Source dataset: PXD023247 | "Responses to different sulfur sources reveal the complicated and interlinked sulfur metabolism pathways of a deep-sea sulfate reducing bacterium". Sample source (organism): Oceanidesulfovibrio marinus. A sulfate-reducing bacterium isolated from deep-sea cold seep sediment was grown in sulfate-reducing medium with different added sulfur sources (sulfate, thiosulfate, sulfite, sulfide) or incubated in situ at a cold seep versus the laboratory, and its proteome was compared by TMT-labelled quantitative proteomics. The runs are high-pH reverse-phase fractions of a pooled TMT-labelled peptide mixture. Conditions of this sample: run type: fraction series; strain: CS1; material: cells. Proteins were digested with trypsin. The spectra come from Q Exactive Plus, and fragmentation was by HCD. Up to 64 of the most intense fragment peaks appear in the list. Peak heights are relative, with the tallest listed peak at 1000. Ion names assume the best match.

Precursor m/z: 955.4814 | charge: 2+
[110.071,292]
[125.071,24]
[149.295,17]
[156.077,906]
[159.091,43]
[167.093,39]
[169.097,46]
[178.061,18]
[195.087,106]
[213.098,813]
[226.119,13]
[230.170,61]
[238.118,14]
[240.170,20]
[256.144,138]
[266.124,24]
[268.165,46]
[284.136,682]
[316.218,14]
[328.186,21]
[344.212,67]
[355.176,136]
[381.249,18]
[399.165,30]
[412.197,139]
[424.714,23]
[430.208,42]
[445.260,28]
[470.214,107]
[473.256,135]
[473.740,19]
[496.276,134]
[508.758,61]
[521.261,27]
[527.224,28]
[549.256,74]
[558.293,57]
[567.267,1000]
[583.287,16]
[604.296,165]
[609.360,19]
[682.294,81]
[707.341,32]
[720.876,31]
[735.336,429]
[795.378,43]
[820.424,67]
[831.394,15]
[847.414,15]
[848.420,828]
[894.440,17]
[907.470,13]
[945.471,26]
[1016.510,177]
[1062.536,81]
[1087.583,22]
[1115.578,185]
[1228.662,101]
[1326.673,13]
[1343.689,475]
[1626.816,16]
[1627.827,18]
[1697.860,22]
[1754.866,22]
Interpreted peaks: 156.08 [y1], 213.10 [y2], 284.14 [y3], 470.21 [y4], 567.27 [y5], 682.29 [y6], 795.38 [y7], 894.44 [y8], 1062.54 [y10], 344.21 [b1], 473.26 [b2], 604.30 [b3], 735.34 [b4], 848.42 [b5], 945.47 [b6], 1016.51 [b7], 1115.58 [b8], 1228.66 [b9], 1343.69 [b10], 1626.82 [b12], 1697.86 [b13], 1754.87 [b14], 195.09 [y2-H2O], 266.12 [y3-H2O], 831.39 [b5-NH3], 1326.67 [b10-NH3], 316.22 [a1], 445.26 [a2], 707.34 [a4], 820.42 [a5], 1087.58 [a8], 169.10 [int(PA)], 268.17 [int(PAV)], 328.19 [int(VLD)], 355.18 [int(PWA)], 381.25 [int(LPAV)], 399.17 [int(DPW)], 412.20 [int(PWAG)], 496.28 [int(PAVLD)], 110.07 [imm. H], 159.09 [imm. W], 230.17 [whole tag], 1627.83 [b12 isotope]
Proposed peptide: [TMT6plex]-NEMMLPAVLDPWAGH
Reliability: 0.99
Monoisotopic mass: 1908.9429 Da; Matched intensity: 92%; Backbone bonds with an ion: 14 of 14; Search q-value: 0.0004; Source protein: Electron transfer flavoprotein subunit beta (DQK91_00990, A0A6P1ZL71); Cleavage: one end was not made by the enzyme